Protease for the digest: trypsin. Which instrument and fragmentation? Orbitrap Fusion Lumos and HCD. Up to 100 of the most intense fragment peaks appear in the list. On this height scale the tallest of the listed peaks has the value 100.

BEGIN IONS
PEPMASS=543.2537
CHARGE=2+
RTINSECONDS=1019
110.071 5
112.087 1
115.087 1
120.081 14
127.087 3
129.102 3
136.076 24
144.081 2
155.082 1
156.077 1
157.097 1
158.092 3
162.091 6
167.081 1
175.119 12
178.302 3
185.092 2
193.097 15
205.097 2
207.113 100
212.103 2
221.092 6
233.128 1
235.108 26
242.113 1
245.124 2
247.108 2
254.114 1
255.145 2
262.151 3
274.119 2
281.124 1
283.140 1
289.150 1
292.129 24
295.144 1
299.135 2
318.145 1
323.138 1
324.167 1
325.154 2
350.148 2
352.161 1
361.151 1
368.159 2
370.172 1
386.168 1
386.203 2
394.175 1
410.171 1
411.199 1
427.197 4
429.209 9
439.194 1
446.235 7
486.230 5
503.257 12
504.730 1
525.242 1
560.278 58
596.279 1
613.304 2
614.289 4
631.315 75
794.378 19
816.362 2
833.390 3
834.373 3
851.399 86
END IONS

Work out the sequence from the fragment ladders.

The precursor is at m/z 543.2537, its charge is 2+, and its neutral mass is 1084.493 Da.

Take water plus a proton (19.018) as the start and read the y series from the C-terminus:
y1 175.119: +156.101 = R
y2 262.151: +87.032 = S
y4 446.235: +184.084 = tentatively P + S, order unknown
y5 503.257: +57.022 = G
y6 560.278: +57.021 = G
y7 631.315: +71.037 = A
y8 794.378: +163.063 = Y
y9 851.399: +57.021 = G
How far from the last y ion to MH+? 234.10 = tentatively A + Y, or F + S, or H + P, order unknown

Start at 1.007 (a proton) and follow the b series from the N-terminus:
b2 235.108: +234.101 = tentatively A + Y, or F + S, or H + P, order unknown
b3 292.129: +57.021 = G

From these steps alone: (234.101 Da)GYAGG(184.084 Da)SR.

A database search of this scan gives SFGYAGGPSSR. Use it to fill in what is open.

234.101 Da is SF, whose residues add up to 234.100.
184.084 Da is PS, whose residues add up to 184.085.
The peptide's calculated mass is 1084.494 Da.

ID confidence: 0.99
Annotation: 112.09 is imm(R-NH3), 120.08 is imm(F), 127.09 is int. GP-CO, 136.08 is imm(Y), 155.08 is int. GP, 157.10 is int. PS-CO, 158.09 is y1-NH3, 167.08 is int. PS-H2O, 175.12 is y1, 185.09 is int. PS, 193.10 is int. GY-CO, 205.10 is int. FG, 207.11 is a2, 212.10 is int. GGP, 221.09 is int. GY, 235.11 is b2, 242.11 is int. GPS, 245.12 is y2-NH3, 262.15 is y2, 274.12 is b3-H2O, 283.14 is int. AGGP, 292.13 is b3, 299.14 is int. GGPS, 368.16 is int. FGY, 429.21 is y4-NH3, 439.19 is int. FGYA, 446.24 is y4, 486.23 is y5-NH3, 503.26 is y5, 560.28 is y6, 613.30 is y7-H2O, 614.29 is y7-NH3, 631.32 is y7, 794.38 is y8, 833.39 is y9-H2O, 834.37 is y9-NH3, 851.40 is y9